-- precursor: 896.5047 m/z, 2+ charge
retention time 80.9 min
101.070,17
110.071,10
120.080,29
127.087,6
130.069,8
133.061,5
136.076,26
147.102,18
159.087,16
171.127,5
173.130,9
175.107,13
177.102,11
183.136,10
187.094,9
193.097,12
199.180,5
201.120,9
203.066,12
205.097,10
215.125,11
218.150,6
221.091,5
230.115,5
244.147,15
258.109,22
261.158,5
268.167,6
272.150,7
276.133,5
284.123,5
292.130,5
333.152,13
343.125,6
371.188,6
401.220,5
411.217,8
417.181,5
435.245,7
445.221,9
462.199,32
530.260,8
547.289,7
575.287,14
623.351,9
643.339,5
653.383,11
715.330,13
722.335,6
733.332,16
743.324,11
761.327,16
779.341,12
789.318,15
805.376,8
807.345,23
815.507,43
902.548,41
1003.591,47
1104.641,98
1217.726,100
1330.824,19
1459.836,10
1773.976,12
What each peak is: 815.507 is y7 | 902.548 is y8 | 1003.591 is y9 | 1104.641 is y10 | 1217.726 is y11 | 1330.824 is y12 | 1459.836 is y13 | 205.097 is b2 | 333.152 is b3 | 462.199 is b4 | 575.287 is b5 | 177.102 is a2 | 547.289 is a5 | 230.115 is QE-CO internal | 258.109 is QE internal | 261.158 is LF internal | 268.167 is PAV internal | 276.133 is FQ internal | 101.070 is immonium Q | 120.080 is immonium F
Candidate peptides:
1. GFQEILTTSPAVLFIR - 0.99
PTMs: none | Formula: C84H134N20O23 | Calculated mass: 1790.9931 Da | Matched intensity: 55% | Bonds covered: 8 of 15 | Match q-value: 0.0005 | Observed mass: 1790.995 Da

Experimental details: Protease used: trypsin.